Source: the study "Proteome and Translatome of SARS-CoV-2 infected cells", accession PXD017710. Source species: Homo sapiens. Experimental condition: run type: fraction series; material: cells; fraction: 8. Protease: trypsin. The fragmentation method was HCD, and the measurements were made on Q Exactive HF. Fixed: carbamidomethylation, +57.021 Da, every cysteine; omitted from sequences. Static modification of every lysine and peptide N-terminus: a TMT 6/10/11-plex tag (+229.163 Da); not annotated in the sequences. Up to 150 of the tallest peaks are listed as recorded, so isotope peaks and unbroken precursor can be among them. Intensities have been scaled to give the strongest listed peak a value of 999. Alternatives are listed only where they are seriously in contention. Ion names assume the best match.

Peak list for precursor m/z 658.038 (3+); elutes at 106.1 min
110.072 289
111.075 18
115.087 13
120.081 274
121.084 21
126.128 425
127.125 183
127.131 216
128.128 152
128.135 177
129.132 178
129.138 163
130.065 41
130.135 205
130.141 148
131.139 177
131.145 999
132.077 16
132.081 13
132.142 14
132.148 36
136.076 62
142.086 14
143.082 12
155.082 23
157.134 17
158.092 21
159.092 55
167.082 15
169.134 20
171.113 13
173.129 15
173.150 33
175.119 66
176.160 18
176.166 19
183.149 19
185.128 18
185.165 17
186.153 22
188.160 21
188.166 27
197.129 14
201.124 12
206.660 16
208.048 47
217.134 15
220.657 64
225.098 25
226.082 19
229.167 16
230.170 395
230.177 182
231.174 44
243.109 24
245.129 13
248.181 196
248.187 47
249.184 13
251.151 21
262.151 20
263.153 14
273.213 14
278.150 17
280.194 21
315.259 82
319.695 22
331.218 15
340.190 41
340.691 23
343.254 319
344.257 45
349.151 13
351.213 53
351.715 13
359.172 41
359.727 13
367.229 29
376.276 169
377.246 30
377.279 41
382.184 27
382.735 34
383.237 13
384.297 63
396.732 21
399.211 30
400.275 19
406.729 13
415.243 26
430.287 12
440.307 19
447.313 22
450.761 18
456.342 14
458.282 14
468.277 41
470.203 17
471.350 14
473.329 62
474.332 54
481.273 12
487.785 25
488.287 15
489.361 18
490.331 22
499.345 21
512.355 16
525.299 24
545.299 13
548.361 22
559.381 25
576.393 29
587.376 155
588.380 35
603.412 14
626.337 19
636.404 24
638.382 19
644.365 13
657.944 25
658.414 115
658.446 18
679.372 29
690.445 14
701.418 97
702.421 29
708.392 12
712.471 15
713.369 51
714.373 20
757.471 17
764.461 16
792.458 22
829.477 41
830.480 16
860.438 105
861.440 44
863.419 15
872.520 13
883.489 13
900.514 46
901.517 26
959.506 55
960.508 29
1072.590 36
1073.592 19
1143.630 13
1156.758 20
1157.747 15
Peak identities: 110.072 Imm-H, 111.075 Imm-H isotope, 120.081 Imm-F, 121.084 Imm-F isotope, 126.128 reporter ion, 127.125 reporter ion, 127.131 reporter ion, 128.128 reporter ion, 128.135 reporter ion, 129.132 reporter ion, 129.138 reporter ion, 130.135 reporter ion, 130.141 reporter ion, 131.139 reporter ion, 131.145 reporter ion, 158.092 y(1)-NH3, 175.119 y(1), 230.170 intact tag, 231.174 intact tag isotope, 262.151 y(2), 315.259 a(1), 343.254 b(1), 344.257 b(1) isotope, 349.151 int. FSN, 359.172 int. PFN, 382.184 y(3)-NH3, 399.211 y(3), 440.307 b(2), 559.381 a(3), 587.376 b(3), 588.380 b(3) isotope, 626.337 y(5), 701.418 b(4), 702.421 b(4) isotope, 713.369 y(6), 714.373 y(6) isotope, 829.477 b(5), 830.480 b(5) isotope, 860.438 y(7), 861.440 y(7) isotope, 872.520 a(6), 883.489 b(6)-NH3, 900.514 b(6), 901.517 b(6) isotope, 959.506 y(8), 960.508 y(8) isotope, 1072.590 y(9), 1073.592 y(9) isotope, 1143.630 y(10)
What it could be:
1. IPFNQALVFSNLHSR - 0.99
PTMs: only the fixed ones
Elemental formula: C88[13C]4H143N24[15N]O23
Theoretical neutral mass: 1971.0893 Da
Bond coverage: 13 of 14
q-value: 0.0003
Protein match: Probable ATP-dependent RNA helicase DDX20 (DDX20, Q9UHI6)
Location: 307-321
Species: Homo sapiens
Neutral mass: 1971.092 Da